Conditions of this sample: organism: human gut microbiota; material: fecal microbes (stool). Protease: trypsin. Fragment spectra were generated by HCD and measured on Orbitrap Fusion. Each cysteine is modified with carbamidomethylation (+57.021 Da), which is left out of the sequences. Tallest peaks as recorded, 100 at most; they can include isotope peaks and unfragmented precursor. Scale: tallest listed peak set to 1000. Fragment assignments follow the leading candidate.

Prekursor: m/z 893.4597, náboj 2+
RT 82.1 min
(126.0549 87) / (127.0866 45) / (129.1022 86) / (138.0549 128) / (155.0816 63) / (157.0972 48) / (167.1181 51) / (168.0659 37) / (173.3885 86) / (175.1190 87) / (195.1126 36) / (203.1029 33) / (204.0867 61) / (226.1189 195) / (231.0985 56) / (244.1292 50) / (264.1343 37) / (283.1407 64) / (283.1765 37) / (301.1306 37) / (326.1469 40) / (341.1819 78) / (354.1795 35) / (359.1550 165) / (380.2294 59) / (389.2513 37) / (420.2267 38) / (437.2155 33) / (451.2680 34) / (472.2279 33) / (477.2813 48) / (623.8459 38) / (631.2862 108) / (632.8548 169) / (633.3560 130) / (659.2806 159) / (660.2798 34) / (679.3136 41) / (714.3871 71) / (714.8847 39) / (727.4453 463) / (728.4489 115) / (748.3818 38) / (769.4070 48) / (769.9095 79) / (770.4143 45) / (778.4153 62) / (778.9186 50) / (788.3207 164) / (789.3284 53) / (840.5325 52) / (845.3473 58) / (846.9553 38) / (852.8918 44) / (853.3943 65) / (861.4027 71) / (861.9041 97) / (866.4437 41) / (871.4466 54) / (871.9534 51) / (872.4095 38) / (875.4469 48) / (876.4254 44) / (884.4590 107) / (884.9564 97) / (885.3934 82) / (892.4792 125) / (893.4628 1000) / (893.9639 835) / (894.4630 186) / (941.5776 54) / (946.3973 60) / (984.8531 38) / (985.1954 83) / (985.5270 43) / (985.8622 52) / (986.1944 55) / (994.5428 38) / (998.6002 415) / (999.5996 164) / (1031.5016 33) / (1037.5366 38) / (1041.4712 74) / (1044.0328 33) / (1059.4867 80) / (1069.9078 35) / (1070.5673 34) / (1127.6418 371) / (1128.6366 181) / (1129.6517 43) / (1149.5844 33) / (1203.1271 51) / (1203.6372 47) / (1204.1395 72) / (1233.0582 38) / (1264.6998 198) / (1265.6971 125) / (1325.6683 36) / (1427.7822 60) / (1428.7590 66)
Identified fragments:
175.12 → y1
203.10 → a2
231.10 → b2
301.13 → int YH
359.16 → b3
389.25 → y3
623.85 → y11-H2O++
631.29 → a5
632.85 → y11++
633.36 → y11++ 13C
659.28 → b5
660.28 → b5 13C
714.39 → y12++
714.88 → y12++ 13C
727.45 → y6
728.45 → y6 13C
769.41 → y13-H2O++
769.91 → y13-NH3++
770.41 → y13-NH3++ 13C
778.42 → y13++
778.92 → y13++ 13C
788.32 → b6
789.33 → b6 13C
840.53 → y7
845.35 → b7
884.46 → parent-H2O++
884.96 → parent-H2O++ 13C
893.46 → parent++
893.96 → parent++ 13C
894.46 → parent++ 13C2
941.58 → y8
946.40 → b8
998.60 → y9
999.60 → y9 13C
1041.47 → b9-H2O
1059.49 → b9
1127.64 → y10
1128.64 → y10 13C
1264.70 → y11
1265.70 → y11 13C
1427.78 → y12
Match: TEQYHEGTIPLQTLR
Confidence: 0.99
Error: -0.5 ppm
Matched intensity: 66%
Cleavages seen: 10 of 14
Measured neutral mass: 1784.905 Da